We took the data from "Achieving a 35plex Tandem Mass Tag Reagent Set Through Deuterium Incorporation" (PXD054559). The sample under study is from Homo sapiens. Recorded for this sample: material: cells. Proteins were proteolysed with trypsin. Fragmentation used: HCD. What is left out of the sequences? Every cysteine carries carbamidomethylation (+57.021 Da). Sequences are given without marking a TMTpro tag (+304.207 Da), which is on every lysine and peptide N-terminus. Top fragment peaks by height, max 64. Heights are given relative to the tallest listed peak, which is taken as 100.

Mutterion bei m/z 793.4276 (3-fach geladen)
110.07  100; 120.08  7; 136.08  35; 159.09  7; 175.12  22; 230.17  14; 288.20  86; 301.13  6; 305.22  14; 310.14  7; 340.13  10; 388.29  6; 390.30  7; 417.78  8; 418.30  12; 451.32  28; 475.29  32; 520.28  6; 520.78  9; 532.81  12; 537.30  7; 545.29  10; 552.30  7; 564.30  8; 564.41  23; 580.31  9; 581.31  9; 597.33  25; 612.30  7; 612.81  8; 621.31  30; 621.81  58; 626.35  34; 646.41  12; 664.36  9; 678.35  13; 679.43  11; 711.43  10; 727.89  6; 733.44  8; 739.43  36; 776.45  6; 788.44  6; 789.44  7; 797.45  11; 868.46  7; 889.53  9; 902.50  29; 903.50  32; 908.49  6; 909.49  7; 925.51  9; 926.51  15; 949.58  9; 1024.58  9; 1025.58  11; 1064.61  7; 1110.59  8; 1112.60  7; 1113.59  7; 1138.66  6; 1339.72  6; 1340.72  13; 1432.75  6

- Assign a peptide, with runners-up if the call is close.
    TGYIYHSDIVQSLPPDLR: 99%

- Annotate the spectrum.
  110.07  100 immonium H; 120.08  7 ?; 136.08  35 immonium Y; 159.09  7 ?; 175.12  22 y1; 230.17  14 ?; 288.20  86 y2; 301.13  6 internal YH; 305.22  14 intact tag; 310.14  7 internal PPD; 340.13  10 internal HSD; 388.29  6 ?; 390.30  7 ?; 417.78  8 ?; 418.30  12 ?; 451.32  28 ?; 475.29  32 ?; 520.28  6 b6^2; 520.78  9 ?; 532.81  12 ?; 537.30  7 ?; 545.29  10 ?; 552.30  7 ?; 564.30  8 ?; 564.41  23 ?; 580.31  9 y5-NH3; 581.31  9 ?; 597.33  25 y5; 612.30  7 b8-H2O^2; 612.81  8 b8-H2O^2 M+1; 621.31  30 b8^2; 621.81  58 ?; 626.35  34 b3; 646.41  12 ?; 664.36  9 ?; 678.35  13 ?; 679.43  11 ?; 711.43  10 a4; 727.89  6 ?; 733.44  8 ?; 739.43  36 b4; 776.45  6 ?; 788.44  6 ?; 789.44  7 ?; 797.45  11 y7; 868.46  7 y15-NH3^2; 889.53  9 ?; 902.50  29 b5; 903.50  32 b5 M+1; 908.49  6 y8-NH3; 909.49  7 y8-NH3 M+1; 925.51  9 y8; 926.51  15 ?; 949.58  9 ?; 1024.58  9 y9; 1025.58  11 ?; 1064.61  7 ?; 1110.59  8 ?; 1112.60  7 ?; 1113.59  7 ?; 1138.66  6 ?; 1339.72  6 y12; 1340.72  13 ?; 1432.75  6 ?

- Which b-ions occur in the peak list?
  b3, b4, b5, b6 and b8.

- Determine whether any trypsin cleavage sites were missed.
  None were missed.

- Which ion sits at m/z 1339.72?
  That's y12 at m/z 1339.72, in other words the last 12 residues (SDIVQSLPPDLR), charge 1+.

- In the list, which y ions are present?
  y1, y2, y5, y7, y8, y9 and y12.